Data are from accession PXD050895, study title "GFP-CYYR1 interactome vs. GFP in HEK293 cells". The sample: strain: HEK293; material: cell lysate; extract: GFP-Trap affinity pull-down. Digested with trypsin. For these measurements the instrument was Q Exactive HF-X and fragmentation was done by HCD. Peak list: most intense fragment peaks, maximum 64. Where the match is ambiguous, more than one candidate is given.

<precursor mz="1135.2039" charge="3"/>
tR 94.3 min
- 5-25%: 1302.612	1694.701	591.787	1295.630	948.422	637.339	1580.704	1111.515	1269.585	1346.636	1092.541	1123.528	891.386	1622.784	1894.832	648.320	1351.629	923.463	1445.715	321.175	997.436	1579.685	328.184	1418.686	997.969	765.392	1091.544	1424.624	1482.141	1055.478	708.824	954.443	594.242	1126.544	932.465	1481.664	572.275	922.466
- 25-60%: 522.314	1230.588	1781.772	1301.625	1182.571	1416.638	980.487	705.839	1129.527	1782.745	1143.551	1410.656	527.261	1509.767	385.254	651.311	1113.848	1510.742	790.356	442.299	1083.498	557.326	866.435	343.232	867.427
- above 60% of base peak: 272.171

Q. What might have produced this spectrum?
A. KSLIDM(+15.99)YSEVLDVLSDYDASYNTQDHLPR
Conf.: 0.99
Competing matches: none in contention

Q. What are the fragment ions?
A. 272.171 y2; 328.184 internal-VLD; 385.254 y3; 442.299 b4; 522.314 y4; 557.326 b5; 572.275 y9++; 591.787 b10++; 637.339 y5; 648.320 b11++; 651.311 y11++; 705.839 b12++; 708.824 y12++; 765.392 y6; 790.356 y13++; 866.435 y7; 867.427 b7; 891.386 y15++; 954.443 b8; 980.487 y8; 1083.498 b9; 1111.515 y19++; 1126.544 y9-NH3; 1129.527 prec-NH3+++; 1143.551 y9; 1182.571 b10; 1230.588 y10; 1269.585 b22++; 1295.630 b11; 1301.625 y11; 1410.656 b12; 1416.638 y12; 1481.664 y25++; 1509.767 b13; 1579.685 y13; 1694.701 y14; 1781.772 y15; 1894.832 y16

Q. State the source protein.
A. Dynamin-like GTPase OPA1, mitochondrial (OPA1, O60313), residues 262 to 290.

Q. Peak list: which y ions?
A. y2, y3, y4, y5, y6, y7, y8, y9, y10, y11, y12, y13, y14, y15, y16, y19 and y25.

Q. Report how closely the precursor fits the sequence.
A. The calculated m/z is 1135.2048, so the error is -0.8 ppm.

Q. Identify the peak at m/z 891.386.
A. mz=891.386; ion=y15++; description=the last 15 residues (SDYDASYNTQDHLPR), charge 2+